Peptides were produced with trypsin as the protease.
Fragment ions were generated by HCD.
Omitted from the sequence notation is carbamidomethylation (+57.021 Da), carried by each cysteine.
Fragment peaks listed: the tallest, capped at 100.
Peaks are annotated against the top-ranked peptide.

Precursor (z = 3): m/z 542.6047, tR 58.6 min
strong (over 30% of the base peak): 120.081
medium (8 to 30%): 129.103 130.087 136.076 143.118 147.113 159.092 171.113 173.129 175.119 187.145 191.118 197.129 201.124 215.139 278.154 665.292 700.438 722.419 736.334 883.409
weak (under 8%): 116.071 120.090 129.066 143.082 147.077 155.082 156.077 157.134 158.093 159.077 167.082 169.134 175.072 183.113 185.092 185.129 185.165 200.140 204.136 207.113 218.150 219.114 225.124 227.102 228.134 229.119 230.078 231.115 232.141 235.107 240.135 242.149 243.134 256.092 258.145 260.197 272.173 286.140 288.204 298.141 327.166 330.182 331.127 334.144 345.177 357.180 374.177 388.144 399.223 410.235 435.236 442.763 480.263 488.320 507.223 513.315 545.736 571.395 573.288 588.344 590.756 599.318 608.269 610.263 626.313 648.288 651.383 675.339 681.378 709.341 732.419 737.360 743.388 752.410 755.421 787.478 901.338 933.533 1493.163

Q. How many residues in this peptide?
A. 16 residues long.

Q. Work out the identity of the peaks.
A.
| m/z | ion |
|---|---|
| 120.081 | imm(F) |
| 129.103 | y(1)-H2O+ |
| 130.087 | y(1)-NH3+ |
| 147.077 | a(2)+ |
| 147.113 | y(1)+ |
| 175.072 | b(2)+ |
| 240.135 | int SLG-H2O |
| 258.145 | int SLG |
| 278.154 | y(2)+ |
| 286.140 | int GID |
| 327.166 | b(4)-H2O+ |
| 331.127 | int TND |
| 345.177 | b(4)+ |
| 357.180 | int GIDA |
| 388.144 | int GTND |
| 399.223 | int LGID |
| 507.223 | y(4)+ |
| 573.288 | b(6)+ |
| 608.269 | y(5)+ |
| 626.313 | b(7)-H2O+ |
| 665.292 | y(6)+ |
| 736.334 | y(7)+ |
| 743.388 | b(8)+ |
| 883.409 | y(8)+ |

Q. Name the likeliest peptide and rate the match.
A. SSLGIDAVFAGTNDMK
Probability: 0.90

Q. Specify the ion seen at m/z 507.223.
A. The peak at m/z 507.223 comes from y(4)+, that is, the last 4 residues (NDMK), charge 1+.

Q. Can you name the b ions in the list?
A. b2, b4, b6 and b8.

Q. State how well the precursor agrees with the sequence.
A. Calculation gives m/z 542.5995, hence an error of +9.6 ppm.

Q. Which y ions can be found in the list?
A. y1, y2, y4, y5, y6, y7 and y8.